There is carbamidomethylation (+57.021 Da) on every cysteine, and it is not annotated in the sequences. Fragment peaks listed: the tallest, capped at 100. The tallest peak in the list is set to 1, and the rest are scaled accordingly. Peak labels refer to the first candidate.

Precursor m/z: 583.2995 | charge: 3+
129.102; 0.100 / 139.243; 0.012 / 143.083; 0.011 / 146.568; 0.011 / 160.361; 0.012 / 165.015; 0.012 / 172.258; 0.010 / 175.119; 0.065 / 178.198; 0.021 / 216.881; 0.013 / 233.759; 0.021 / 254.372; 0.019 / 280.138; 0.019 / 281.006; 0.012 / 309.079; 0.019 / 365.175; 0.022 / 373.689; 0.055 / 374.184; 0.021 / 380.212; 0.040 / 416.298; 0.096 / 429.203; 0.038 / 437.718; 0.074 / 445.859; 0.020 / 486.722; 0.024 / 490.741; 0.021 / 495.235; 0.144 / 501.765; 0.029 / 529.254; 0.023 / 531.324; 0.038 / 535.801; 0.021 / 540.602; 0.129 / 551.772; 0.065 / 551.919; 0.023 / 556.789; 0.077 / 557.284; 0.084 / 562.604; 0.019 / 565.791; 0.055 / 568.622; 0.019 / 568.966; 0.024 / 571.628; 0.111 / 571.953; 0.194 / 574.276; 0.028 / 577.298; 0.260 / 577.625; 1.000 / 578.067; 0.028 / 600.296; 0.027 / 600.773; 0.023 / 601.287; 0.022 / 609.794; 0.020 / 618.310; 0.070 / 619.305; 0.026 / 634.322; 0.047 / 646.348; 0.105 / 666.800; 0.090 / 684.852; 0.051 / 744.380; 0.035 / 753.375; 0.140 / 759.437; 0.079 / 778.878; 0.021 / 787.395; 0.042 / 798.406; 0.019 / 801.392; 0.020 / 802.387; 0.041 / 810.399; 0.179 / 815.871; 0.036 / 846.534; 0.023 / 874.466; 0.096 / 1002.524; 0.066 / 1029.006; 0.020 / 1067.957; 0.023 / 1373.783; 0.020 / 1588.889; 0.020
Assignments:
y1	175.12
b6-NH3++	365.18
b6++	373.69
y3	416.30
b7-NH3++	429.20
b7++	437.72
b8-NH3++	486.72
b8++	495.24
y8++	501.77
y4	531.32
y13+++	540.60
b9++	551.77
y9-H2O++	556.79
y9-NH3++	557.28
y9++	565.79
parent-H2O+++	577.30
parent-NH3+++	577.63
b5-H2O	600.30
b10-NH3++	600.77
b5-NH3	601.29
b5	618.31
y10++	634.32
y5	646.35
b11++	666.80
y11++	684.85
y12-H2O++	744.38
y12++	753.38
y6	759.44
b13-NH3++	778.88
b13++	787.40
y13-H2O++	801.39
y13++	810.40
y7	874.47
y8	1002.52
Putative IDs:
- KNHTHQQDIDDLKR (99%)
Modifications: none; Molecular formula: C72H118N26O25; Explained intensity: 75%

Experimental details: The sample: run type: standard. The fragmentation method was HCD. Origin: chemical peptide synthesis.